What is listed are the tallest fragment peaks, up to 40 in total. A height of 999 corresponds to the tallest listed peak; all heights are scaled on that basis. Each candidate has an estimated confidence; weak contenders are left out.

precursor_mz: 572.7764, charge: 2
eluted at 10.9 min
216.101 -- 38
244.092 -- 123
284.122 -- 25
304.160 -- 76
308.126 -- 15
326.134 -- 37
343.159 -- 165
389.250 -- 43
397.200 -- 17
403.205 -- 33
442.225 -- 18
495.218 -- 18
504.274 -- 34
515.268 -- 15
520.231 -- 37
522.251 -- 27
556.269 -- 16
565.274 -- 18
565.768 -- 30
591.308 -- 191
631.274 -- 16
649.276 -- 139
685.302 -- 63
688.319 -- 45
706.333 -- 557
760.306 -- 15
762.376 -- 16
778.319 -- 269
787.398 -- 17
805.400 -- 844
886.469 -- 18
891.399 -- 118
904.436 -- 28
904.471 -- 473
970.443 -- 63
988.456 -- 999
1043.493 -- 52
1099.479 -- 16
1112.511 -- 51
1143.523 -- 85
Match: GVPLEETDER
Reliability: high
Matched intensity: 37% | Backbone bonds with an ion: 7 of 9 | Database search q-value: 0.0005 | From protein: oligopeptidase A (Amuc_2167, B2UPU6) | Species: Akkermansia muciniphila | Neutral mass: 1143.538 Da | Order not fixed by the main ion series: G1-V2, T7-D8
Peak identities:
- 304.16: y2
- 520.23: y4
- 649.28: y5
- 778.32: y6
- 891.40: y7
- 988.46: y8
- 970.44: b9
- 631.27: y5-H2O
- 760.31: y6-H2O
- 685.30: int. PLEETD

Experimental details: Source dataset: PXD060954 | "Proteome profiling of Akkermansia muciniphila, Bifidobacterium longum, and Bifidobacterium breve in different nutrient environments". organism=Akkermansia muciniphila ATCC BAA-835. Sample details: strain: ATCC BAA-835; treatment: monoculture; medium: BHI base medium; material: cell pellet; time: 24 h. Enzymatic digestion was performed using trypsin. Note that the instrument was timsTOF Pro.